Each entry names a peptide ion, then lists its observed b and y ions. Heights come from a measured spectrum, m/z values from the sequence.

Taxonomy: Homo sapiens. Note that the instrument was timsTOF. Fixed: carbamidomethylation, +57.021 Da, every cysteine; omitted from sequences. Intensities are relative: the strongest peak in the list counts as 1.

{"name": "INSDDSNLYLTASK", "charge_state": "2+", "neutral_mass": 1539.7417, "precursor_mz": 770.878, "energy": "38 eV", "msms": [[305.182,0.97,"y3"],[406.230,1.00,"y4"],[519.314,0.72,"y5"],[545.220,0.63,"b5"],[682.377,0.59,"y6"],[795.461,0.13,"y7"],[1313.622,0.38,"y12"]]}

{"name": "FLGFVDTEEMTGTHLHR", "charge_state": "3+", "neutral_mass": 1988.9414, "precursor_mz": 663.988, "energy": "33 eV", "msms": [[312.178,0.39,"y2"],[318.181,0.28,"b3"],[425.262,0.22,"y3"],[476.743,0.30,"y8++"],[541.264,0.45,"y9++"],[562.321,0.42,"y4"],[605.785,0.39,"y10++"],[656.309,0.32,"y11++"],[663.369,0.37,"y5"],[679.345,0.53,"b6"],[713.823,0.33,"y12++"],[720.390,0.13,"y6"],[763.357,1.00,"y13++"],[821.438,0.40,"y7"],[836.891,0.35,"y14++"],[865.402,0.90,"y15++"],[921.944,0.58,"y16++"],[952.478,0.13,"y8"],[1081.521,0.23,"y9"],[1210.563,0.31,"y10"],[1311.611,0.20,"y11"],[1426.638,0.11,"y12"]]}

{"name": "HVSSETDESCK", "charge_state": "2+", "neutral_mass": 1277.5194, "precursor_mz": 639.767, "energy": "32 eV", "msms": [[237.135,0.83,"b2"],[394.175,0.81,"y3"],[523.218,0.67,"y4"],[638.245,0.44,"y5"],[641.289,0.81,"b6"],[756.316,0.96,"b7"],[885.358,1.00,"b8"],[955.367,0.27,"y8"],[972.391,0.58,"b9"],[1042.399,0.28,"y9"],[1141.468,0.42,"y10"]]}

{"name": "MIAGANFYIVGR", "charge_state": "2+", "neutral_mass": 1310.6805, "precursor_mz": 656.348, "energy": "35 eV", "msms": [[331.209,0.74,"y3"],[444.293,0.68,"y4"],[607.356,0.79,"y5"],[754.425,0.47,"y6"],[868.468,0.70,"y7"],[939.505,0.37,"y8"],[996.526,0.21,"y9"],[1067.563,1.00,"y10"]]}

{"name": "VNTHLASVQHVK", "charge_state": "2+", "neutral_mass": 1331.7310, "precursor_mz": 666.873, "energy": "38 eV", "msms": [[214.119,0.28,"b2"],[452.225,0.15,"b4"],[511.299,0.49,"y4"],[565.309,0.91,"b5"],[697.399,0.95,"y6"],[723.378,0.34,"b7"],[768.436,1.00,"y7"],[822.447,0.43,"b8"],[881.520,0.46,"y8"],[950.505,0.52,"b9"],[1018.579,0.18,"y9"],[1119.627,0.42,"y10"]]}

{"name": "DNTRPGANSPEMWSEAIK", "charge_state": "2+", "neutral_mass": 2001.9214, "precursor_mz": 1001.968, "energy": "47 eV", "msms": [[331.234,0.42,"y3"],[460.277,0.49,"y4"],[487.226,0.62,"b4"],[547.309,1.00,"y5"],[641.300,0.45,"b6"],[712.337,0.31,"b7"],[733.388,0.61,"y6"],[864.428,0.30,"y7"],[1139.508,0.43,"b11"],[1270.548,0.28,"b12"]]}

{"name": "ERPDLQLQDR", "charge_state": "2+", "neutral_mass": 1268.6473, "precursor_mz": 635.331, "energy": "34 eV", "msms": [[286.151,0.97,"b2"],[418.204,0.72,"y3"],[498.231,0.73,"b4"],[531.289,0.59,"y4"],[659.347,0.56,"y5"],[739.373,0.34,"b6"],[772.431,1.00,"y6"],[887.458,0.62,"y7"],[984.511,0.63,"y8"]]}